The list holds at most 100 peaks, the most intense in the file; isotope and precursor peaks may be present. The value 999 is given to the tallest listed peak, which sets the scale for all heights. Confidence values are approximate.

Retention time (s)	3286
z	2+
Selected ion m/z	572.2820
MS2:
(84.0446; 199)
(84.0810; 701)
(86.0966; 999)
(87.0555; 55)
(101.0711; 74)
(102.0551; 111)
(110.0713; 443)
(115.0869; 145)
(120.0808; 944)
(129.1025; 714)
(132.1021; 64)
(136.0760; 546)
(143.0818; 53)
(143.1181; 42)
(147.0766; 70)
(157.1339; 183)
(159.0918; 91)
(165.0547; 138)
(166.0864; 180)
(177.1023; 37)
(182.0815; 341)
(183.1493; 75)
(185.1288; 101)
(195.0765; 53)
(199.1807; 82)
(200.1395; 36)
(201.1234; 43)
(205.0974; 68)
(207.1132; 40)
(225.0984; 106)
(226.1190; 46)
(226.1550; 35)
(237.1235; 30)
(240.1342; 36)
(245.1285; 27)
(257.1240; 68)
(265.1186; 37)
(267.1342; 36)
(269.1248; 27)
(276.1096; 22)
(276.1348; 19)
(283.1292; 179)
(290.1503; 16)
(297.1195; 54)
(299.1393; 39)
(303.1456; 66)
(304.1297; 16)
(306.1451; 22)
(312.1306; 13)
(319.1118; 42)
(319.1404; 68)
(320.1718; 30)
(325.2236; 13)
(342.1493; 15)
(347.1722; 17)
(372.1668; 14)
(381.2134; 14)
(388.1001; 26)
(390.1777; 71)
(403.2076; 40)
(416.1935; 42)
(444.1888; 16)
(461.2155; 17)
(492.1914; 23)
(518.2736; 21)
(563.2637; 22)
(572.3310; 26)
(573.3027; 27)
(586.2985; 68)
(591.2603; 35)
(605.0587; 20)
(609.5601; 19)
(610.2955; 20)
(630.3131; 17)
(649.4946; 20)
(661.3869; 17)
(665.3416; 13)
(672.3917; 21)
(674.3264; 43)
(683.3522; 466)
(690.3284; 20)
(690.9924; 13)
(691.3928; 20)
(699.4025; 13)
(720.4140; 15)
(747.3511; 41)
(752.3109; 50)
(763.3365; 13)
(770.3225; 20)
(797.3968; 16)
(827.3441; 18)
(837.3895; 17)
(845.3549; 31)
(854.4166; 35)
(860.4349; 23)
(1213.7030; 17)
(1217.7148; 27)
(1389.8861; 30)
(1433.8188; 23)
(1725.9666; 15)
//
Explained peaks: 166.0864 y1; 303.1456 y2; 390.1777 y3; 586.2985 y5; 683.3522 y6; 797.3968 y7; 854.4166 y8; 143.0818 b2; 290.1503 b3; 347.1722 b4; 461.2155 b5; 372.1668 y3-H2O; 665.3416 y6-H2O; 837.3895 y8-NH3; 444.1888 b5-NH3; 115.0869 a2; 269.1248 int. GNP; 276.1348 int. AFG; 319.1404 int. FGN; 381.2134 int. PPVS; 416.1935 int. FGNP; 518.2736 int. PPVSH; 87.0555 imm N; 110.0713 imm H; 120.0808 imm F
Candidate: AAFGNPPVSHF - 99%
Elemental formula: C54H74N14O14
Mass error: -1.3 ppm
Intensity explained: 31%
Bonds covered: 8 of 10
Observed mass: 1142.549 Da
Order not fixed by the main ion series: P7-V8

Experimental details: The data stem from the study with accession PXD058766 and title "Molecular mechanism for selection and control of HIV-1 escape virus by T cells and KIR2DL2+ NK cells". The study covers Homo sapiens and Human immunodeficiency virus 1. Sample details: strain: CD4.221-C*12:02; material: B lymphoblastoid cells; treatment: HIV-1 NL4-3 PolV472A infection; genotype: virus Pol V472A mutant; time: 3 days post infection; extract: HLA class I peptides (W6/32 immunoprecipitation); fraction: even fraction pool. The analysis was done without digesting the sample with a protease. The measurements were made on Q Exactive HF.